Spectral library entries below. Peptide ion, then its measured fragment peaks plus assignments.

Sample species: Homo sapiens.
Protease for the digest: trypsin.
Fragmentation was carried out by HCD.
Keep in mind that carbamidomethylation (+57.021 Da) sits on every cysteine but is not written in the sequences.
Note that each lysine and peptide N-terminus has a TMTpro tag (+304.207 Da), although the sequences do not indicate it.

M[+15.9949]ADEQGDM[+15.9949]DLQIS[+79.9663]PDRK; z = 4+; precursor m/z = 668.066
```
141.066 ... 7
167.081 ... 6
175.119 ... 20
180.632 ... 14
181.061 ... 5
182.045 ... 8
187.071 ... 18 int. AD
199.071 ... 9
201.123 ... 6
216.150 ... 6
217.082 ... 6 int. DE-CO
226.628 ... 15
227.842 ... 17
230.170 ... 15
233.180 ... 8
240.098 ... 13
245.076 ... 12 int. DE
263.069 ... 14 int. DM[+15.9949]
270.108 ... 6
287.661 ... 12
296.658 ... 8
298.104 ... 6
304.214 ... 12 y(2)^2
305.214 ... 42 tag ion
319.660 ... 15
320.090 ... 6 int. GDM[+15.9949]
360.256 ... 9
369.224 ... 25
378.097 ... 10 int. DM[+15.9949]D
388.251 ... 20
388.287 ... 8
395.120 ... 5
410.254 ... 42 y(4)^2
435.117 ... 8 int. GDM[+15.9949]D
444.764 ... 19 y(5)-H3PO4^2
451.246 ... 6
451.319 ... 27 y(1)
452.249 ... 100 b(1)
459.287 ... 16 b(2)-CH4SO
493.752 ... 10 y(5)^2
495.291 ... 9 a(2)
501.306 ... 47 y(6)-H3PO4^2
505.293 ... 7
523.286 ... 53 b(2)
546.149 ... 9
556.330 ... 13
556.822 ... 20
564.403 ... 7
565.336 ... 36 y(7)-H3PO4^2
572.372 ... 6
574.315 ... 60 b(3)-CH4SO
602.282 ... 11
604.362 ... 10
605.317 ... 13 y(7)-H2O^2
605.811 ... 14 y(7)-NH3^2
607.420 ... 9 y(2)
614.320 ... 73 y(7)^2
621.878 ... 37 y(8)-H3PO4^2
635.653 ... 65
636.371 ... 5
638.313 ... 84 b(3)
643.815 ... 9
646.979 ... 12
670.865 ... 12 y(8)^2
675.363 ... 8
679.390 ... 34 y(9)-H3PO4^2
681.366 ... 6
688.396 ... 8
703.357 ... 22 b(4)-CH4SO
720.908 ... 20
728.379 ... 18 y(9)^2
736.868 ... 8
739.361 ... 10 a(4)
752.828 ... 13
752.906 ... 14 y(10)-H3PO4^2
767.355 ... 50 b(4)
768.868 ... 18
778.422 ... 12
801.895 ... 8 y(10)^2
806.933 ... 33
810.418 ... 8 y(11)-H3PO4^2
818.457 ... 16
819.499 ... 11 y(4)
829.926 ... 6
831.416 ... 9 b(5)-CH4SO
838.932 ... 30 y(12)-H3PO4^2
840.911 ... 13
842.914 ... 8
843.918 ... 8
855.920 ... 12 y(12)-CH4SO^2
862.451 ... 8
887.921 ... 12 y(12)^2
894.449 ... 9
895.413 ... 19 b(5)
952.438 ... 7 b(6)
1003.465 ... 6 b(7)-CH4SO
1067.465 ... 6 b(7)
1082.609 ... 6
1087.626 ... 7
1452.721 ... 7
```
Match confidence: 99%

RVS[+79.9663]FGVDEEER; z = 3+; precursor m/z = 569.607
```
120.081 ... 10 Imm-F
136.075 ... 2
140.082 ... 2
154.061 ... 2
157.108 ... 1 y(1)-H2O
158.092 ... 9 y(1)-NH3
172.076 ... 2
175.119 ... 32 y(1)
189.102 ... 2
215.126 ... 1
217.082 ... 2 int. DE-CO
226.118 ... 3
227.102 ... 2
227.845 ... 3
230.170 ... 1
231.097 ... 1 int. EE-CO
231.161 ... 12 b(1)^2
237.174 ... 2
241.082 ... 3 int. EE-H2O
245.077 ... 4 int. DE
257.092 ... 1
259.092 ... 3 int. EE
266.698 ... 3
269.124 ... 5
272.124 ... 2 int. GVD
283.153 ... 1
286.151 ... 1 y(2)-H2O
287.134 ... 4 y(2)-NH3
288.170 ... 1
300.180 ... 1
304.161 ... 29 y(2)
305.214 ... 3 tag ion
315.206 ... 15 b(3)-H3PO4^2
322.239 ... 1
324.211 ... 1
366.230 ... 8
374.119 ... 2 int. DEE
374.743 ... 5
380.156 ... 1
388.740 ... 3 b(4)-H3PO4^2
398.167 ... 2
408.737 ... 2
417.251 ... 3 b(5)-H3PO4^2
433.203 ... 8 y(3)
444.288 ... 6
451.319 ... 4
452.787 ... 4
466.785 ... 2 b(6)-H3PO4^2
501.775 ... 2
524.298 ... 15 b(7)-H3PO4^2
530.944 ... 7
533.304 ... 3
536.614 ... 2
536.947 ... 100 precursor-H3PO4^3
542.951 ... 23
543.355 ... 2 b(2)-NH3
544.234 ... 4 y(4)-H2O
562.245 ... 23 y(4)
573.286 ... 3 b(7)^2
574.822 ... 2
588.819 ... 5 b(8)-H3PO4^2
612.378 ... 4
637.808 ... 1 b(8)^2
639.343 ... 4
642.236 ... 2
653.341 ... 12 b(9)-H3PO4^2
660.244 ... 2 y(5)-NH3
662.346 ... 3
677.272 ... 16 y(5)
687.256 ... 1
702.327 ... 2 b(9)^2
703.864 ... 2
715.837 ... 3
717.859 ... 5 b(10)-H3PO4^2
723.850 ... 5
724.349 ... 14
724.849 ... 16
727.357 ... 12
733.354 ... 3
733.855 ... 4
736.362 ... 3
738.347 ... 1
739.348 ... 2
739.849 ... 3
759.447 ... 1
776.340 ... 6 y(6)
816.467 ... 7
833.361 ... 17 y(7)
886.450 ... 2
887.453 ... 3
891.468 ... 2
892.469 ... 2
980.428 ... 10 y(8)
1031.442 ... 2
1049.451 ... 9 y(9)-H3PO4
1067.460 ... 2
1077.446 ... 1
1145.539 ... 1
1148.519 ... 7 y(10)-H3PO4
1166.530 ... 1
```
Match confidence: 99%